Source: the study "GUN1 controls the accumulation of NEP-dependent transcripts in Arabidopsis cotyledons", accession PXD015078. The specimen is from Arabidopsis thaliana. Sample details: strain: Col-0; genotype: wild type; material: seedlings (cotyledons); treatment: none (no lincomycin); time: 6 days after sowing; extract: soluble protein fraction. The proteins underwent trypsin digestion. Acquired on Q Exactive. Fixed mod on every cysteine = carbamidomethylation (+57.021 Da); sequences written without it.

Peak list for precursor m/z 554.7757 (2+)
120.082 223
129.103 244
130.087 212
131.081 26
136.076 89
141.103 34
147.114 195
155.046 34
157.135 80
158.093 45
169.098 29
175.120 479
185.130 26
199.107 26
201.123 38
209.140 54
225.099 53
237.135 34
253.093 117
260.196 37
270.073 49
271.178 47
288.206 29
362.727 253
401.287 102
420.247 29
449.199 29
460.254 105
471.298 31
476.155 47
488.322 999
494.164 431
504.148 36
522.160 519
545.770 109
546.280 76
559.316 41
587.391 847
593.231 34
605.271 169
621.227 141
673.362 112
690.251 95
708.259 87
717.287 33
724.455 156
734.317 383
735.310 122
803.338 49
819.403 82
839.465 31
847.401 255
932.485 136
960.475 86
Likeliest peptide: GN(-nh3)DDHVSLIR
Confidence in the match: likely, 70%
Runners-up: other [long shot, 30%]
Observed mass: 1107.537 Da
Fragment assignments: 155.046 = b2 | 158.093 = y1-NH3 | 175.120 = y1 | 201.123 = internal SL | 209.140 = internal HV-CO | 225.099 = internal DH-CO | 237.135 = internal HV | 253.093 = internal DH | 270.073 = b3 | 271.178 = y2-NH3 | 288.206 = y2 | 362.727 = y6^2 | 401.287 = y3 | 420.247 = y7^2 | 471.298 = y4-NH3 | 488.322 = y4 | 494.164 = a5 | 504.148 = b5-H2O | 522.160 = b5 | 545.770 = parent-H2O^2 | 587.391 = y5 | 593.231 = a6 | 621.227 = b6 | 690.251 = b7-H2O | 708.259 = b7 | 724.455 = y6 | 803.338 = b8-H2O | 839.465 = y7